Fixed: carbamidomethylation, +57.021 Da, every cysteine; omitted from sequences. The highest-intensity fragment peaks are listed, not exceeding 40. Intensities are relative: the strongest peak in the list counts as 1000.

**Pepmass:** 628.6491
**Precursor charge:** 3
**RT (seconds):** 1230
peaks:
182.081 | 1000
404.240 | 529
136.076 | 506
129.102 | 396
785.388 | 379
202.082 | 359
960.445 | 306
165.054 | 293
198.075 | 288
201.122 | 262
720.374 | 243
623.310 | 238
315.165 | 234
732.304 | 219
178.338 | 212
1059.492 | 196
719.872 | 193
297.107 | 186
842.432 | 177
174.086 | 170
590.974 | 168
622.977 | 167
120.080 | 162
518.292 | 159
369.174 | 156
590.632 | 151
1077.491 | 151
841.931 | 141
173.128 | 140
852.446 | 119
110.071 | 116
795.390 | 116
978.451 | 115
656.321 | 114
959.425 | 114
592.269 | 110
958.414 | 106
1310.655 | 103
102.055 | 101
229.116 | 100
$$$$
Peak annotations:
182.081	y1
404.240	y6^2+
136.076	Y immonium
785.388	y12^2+
202.082	b2
201.122	SI internal
720.374	y11^2+ M+1
623.310	precursor-NH3^3+ M+1
315.165	b3
719.872	y11^2+
842.432	y13^2+ M+1
174.086	a2
622.977	precursor-NH3^3+
518.292	y8^2+
590.632	y14^3+
841.931	y13^2+
173.128	SI-CO internal
795.390	b13^2+
1310.655	y10
229.116	DI internal
Proposed peptide: NSIMKCDIDIRKDLY
Estimated confidence: near certain, 99%
Error: -1.4 ppm | Intensity explained: 60% | Cleavages seen: 9 of 14

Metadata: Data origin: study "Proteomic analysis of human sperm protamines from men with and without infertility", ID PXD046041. Origin (species): Homo sapiens. Enzymatic digestion was performed using chymotrypsin. The instrument in this experiment was Orbitrap Fusion Lumos.